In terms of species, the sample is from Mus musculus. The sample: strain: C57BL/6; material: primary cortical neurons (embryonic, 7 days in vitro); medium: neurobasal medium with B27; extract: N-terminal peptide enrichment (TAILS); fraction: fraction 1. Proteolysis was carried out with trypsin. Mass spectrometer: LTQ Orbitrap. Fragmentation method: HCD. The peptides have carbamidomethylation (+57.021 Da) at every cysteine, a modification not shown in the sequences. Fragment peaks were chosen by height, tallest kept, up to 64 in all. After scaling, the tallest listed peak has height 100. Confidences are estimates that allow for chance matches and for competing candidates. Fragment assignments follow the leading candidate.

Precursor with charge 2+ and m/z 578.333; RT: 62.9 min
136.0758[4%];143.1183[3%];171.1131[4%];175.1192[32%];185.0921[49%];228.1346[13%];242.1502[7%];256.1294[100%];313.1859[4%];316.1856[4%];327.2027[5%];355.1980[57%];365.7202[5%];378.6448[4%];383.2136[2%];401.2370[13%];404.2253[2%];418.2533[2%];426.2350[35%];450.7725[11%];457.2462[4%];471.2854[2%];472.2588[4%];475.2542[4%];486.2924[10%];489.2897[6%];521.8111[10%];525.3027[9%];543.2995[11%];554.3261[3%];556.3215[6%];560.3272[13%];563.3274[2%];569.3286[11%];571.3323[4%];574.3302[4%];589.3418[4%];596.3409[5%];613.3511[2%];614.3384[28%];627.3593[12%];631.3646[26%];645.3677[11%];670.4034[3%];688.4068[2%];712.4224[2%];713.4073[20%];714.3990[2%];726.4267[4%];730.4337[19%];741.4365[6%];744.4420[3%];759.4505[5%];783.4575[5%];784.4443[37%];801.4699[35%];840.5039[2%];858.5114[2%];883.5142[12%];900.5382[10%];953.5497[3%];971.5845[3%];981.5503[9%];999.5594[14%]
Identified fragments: y1+ at 175.12, y3+ at 418.25, y4+ at 489.29, y5+ at 560.33, y6+ at 631.36, y6++ at 316.19, y7+ at 730.43, y7++ at 365.72, y8+ at 801.47, y8++ at 401.24, y9+ at 900.54, y9++ at 450.77, y10+ at 971.58, y10++ at 486.29, y11++ at 521.81, b2+ at 185.09, b3+ at 256.13, b4+ at 355.20, b5+ at 426.24, b6+ at 525.30, b7+ at 596.34, b11+ at 981.55, y4-NH3+ at 472.26, y5-NH3+ at 543.30, y6-H2O+ at 613.35, y6-NH3+ at 614.34, y7-H2O+ at 712.42, y7-NH3+ at 713.41, y8-H2O+ at 783.46, y8-NH3+ at 784.44, y9-NH3+ at 883.51, a3+ at 228.13, a4+ at 327.20, a11+ at 953.55, prec-H2O++ at 569.33, internal-AV-CO at 143.12, internal-AV at 171.11, internal-AAV at 242.15, internal-AAVA at 313.19
Putative IDs:
- (+42.01)-AAAVAVAAASRR (0.99)
Elemental formula: C48H86N18O15
Monoisotopic mass: 1154.6520 Da
Intensity explained: 85%
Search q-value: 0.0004
From protein: Interferon regulatory factor 2-binding protein 2 (Irf2bp2, E9Q1P8)
Species: Mus musculus
Residues whose order the peaks leave open: S10-R11